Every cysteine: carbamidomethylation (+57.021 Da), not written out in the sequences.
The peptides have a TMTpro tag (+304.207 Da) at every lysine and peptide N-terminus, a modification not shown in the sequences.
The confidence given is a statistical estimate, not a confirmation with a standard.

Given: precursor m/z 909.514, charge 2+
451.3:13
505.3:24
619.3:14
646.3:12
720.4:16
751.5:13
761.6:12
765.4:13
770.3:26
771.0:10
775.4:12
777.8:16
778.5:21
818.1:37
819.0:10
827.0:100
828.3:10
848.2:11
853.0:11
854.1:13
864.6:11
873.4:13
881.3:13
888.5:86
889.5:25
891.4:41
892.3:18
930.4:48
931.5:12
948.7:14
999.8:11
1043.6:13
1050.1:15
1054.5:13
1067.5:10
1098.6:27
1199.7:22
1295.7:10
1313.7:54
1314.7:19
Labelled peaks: 505.3: y4 or a2; 619.3: y5; 646.3: b3; 720.4: y6; 775.4: b4; 888.5: b5; 889.5: b5 iso1; 930.4: y8; 931.5: y8 iso1; 1043.6: y9; 1098.6: b7; 1199.7: b8; 1295.7: b9-18; 1313.7: b9; 1314.7: b9 iso1
Assignment: EVIELPLTNPELF
ID confidence: secure
Modifications: only the fixed ones
Monoisotopic mass: 1817.0147 Da
Bond coverage: 6 of 12
Protein: 26S proteasome regulatory subunit 10B (PSMC6, P62333)
Precursor neutral mass: 1817.013 Da
Specificity: one end was not made by the enzyme
Order taken from the database: E1-I3, P6-L7, P10-F13

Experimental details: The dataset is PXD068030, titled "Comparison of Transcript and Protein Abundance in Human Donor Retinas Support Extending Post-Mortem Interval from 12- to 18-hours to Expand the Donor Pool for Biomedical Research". The sample under study is from Homo sapiens. Sample conditions: material: retina (macular punch inferior to fovea); mixed in multiplex: post-mortem interval 12 h and 18 h, 7 donors; fraction: high pH fraction 24% acetonitrile. The proteins underwent trypsin digestion. The instrument was Orbitrap Eclipse, and the fragmentation method was CID. Expect fragment mass errors of up to 0.5 m/z.